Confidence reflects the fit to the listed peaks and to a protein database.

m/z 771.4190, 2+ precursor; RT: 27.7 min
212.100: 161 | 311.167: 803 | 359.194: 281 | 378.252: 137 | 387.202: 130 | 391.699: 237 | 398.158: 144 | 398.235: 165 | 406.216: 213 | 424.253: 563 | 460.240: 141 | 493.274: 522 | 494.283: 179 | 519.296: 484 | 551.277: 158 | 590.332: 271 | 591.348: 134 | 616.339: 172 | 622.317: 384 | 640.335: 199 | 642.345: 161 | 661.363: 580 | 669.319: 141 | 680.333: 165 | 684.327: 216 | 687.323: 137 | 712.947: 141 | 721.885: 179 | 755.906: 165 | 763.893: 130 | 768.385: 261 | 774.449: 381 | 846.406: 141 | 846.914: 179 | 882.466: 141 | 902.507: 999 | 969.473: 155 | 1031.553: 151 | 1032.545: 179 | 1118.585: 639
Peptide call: (+26.02)-VGQLSEGAIAAIMQK 85%; else something else 15%
PTMs: an acetaldehyde adduct on the N-terminus
Error: -3.2 ppm
Explained intensity: 66%
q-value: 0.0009
Stretches of unproven order: V1-Q3, G7-A8, M13-K15
Assignments: b3 = 311.167; int AAIM = 387.202; y3 = 406.216; b4 = 424.253; b5-H2O = 493.274; y4 = 519.296; y11-NH3^2 = 551.277; y5 = 590.332; y12^2 = 616.339; b6-H2O = 622.317; b6 = 640.335; y6 = 661.363; b7-NH3 = 680.333; b8 = 768.385; y7 = 774.449; y9 = 902.507; y10 = 1031.553; y11 = 1118.585

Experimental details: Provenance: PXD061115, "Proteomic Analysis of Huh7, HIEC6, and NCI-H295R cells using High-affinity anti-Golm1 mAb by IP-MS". Organism: Homo sapiens. Experimental condition: strain: HIEC-6; treatment: control IgG pull-down; extract: immunoprecipitation. The sample was digested using trypsin. For these measurements the instrument was Bruker Daltonics timsTOF series.